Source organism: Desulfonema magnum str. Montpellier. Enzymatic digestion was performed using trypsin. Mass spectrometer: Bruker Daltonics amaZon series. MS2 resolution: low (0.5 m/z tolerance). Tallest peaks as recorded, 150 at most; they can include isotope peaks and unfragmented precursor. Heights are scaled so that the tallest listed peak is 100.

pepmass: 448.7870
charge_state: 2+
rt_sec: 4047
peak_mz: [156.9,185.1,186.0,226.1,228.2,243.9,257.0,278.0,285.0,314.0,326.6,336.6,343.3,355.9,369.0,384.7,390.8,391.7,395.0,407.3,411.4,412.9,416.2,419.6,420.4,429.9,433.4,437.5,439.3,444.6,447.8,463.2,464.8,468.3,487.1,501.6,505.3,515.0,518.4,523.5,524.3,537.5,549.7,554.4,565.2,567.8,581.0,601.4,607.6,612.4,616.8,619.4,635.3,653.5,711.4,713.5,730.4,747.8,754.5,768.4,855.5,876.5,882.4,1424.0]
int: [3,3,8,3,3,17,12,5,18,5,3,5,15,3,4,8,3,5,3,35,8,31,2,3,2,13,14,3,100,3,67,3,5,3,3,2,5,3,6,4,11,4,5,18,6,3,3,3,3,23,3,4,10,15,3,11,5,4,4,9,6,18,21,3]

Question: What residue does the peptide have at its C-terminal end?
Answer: K, that is, lysine.

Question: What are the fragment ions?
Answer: [(243.9, "y2"), (343.3, "y3"), (612.4, "y6"), (711.4, "y7"), (768.4, "y8"), (384.7, "y8++"), (186.0, "b3"), (285.0, "b4"), (554.4, "b7"), (653.5, "b8"), (226.1, "y2-H2O"), (635.3, "b8-H2O"), (257.0, "a4"), (439.3, "parent-H2O++")]

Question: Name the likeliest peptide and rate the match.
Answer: GAGVGLVVPK 99%

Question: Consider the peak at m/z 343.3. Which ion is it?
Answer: m/z 343.3 is y3: the last 3 residues (VPK), charge 1+.

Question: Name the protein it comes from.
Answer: Glycine betaine/proline betaine transport system, substrate-binding protein (dnm_029830, A0A975BK36), residues 110 to 119.

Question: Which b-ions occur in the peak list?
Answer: b3, b4, b7 and b8.